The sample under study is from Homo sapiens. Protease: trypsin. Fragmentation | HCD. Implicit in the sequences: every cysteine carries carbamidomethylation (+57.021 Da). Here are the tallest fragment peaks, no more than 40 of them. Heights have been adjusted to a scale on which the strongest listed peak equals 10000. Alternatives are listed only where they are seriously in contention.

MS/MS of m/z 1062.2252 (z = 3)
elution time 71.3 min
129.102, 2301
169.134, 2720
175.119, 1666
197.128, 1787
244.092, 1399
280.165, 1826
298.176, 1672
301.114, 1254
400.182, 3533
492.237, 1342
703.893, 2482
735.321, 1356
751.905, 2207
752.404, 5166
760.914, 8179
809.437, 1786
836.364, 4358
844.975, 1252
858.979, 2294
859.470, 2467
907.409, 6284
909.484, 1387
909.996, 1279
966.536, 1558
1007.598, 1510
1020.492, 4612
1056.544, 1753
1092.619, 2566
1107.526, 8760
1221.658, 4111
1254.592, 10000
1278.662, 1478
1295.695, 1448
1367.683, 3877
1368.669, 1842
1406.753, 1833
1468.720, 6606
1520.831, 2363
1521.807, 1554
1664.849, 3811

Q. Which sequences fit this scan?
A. VGQDPVLRQVEGKNPVTIFSLATNEMWR
P(correct): 99%

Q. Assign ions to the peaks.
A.
1254.592 y10
1107.526 y9
760.914 b14^2
1468.720 y12
907.409 y7
752.404 b14-NH3^2
1020.492 y8
836.364 y6
1221.658 b11
1367.683 y11
1664.849 y14
400.182 b4
169.134 internal PV-CO
1092.619 b10
703.893 b13^2
1520.831 b14
129.102 a2
858.979 b16^2
751.905 b14-H2O^2
1406.753 b13
280.165 internal PVT-H2O
197.128 internal PV
809.437 b15^2
1056.544 p-NH3^3
298.176 internal PVT
175.119 y1
1278.662 b12
244.092 internal QD
909.484 b17^2
735.321 y5
492.237 y3
301.114 internal GQD

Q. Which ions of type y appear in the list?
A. y1, y3, y5, y6, y7, y8, y9, y10, y11, y12 and y14.

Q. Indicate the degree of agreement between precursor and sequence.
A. The theoretical m/z is 1062.2239, which gives an error of +1.2 ppm.

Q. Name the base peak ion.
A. mz=1254.592; ion=y10; description=the last 10 residues (FSLATNEMWR), charge 1+

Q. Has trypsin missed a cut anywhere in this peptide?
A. The enzyme failed to cut after R8 and K13, giving a count of 2.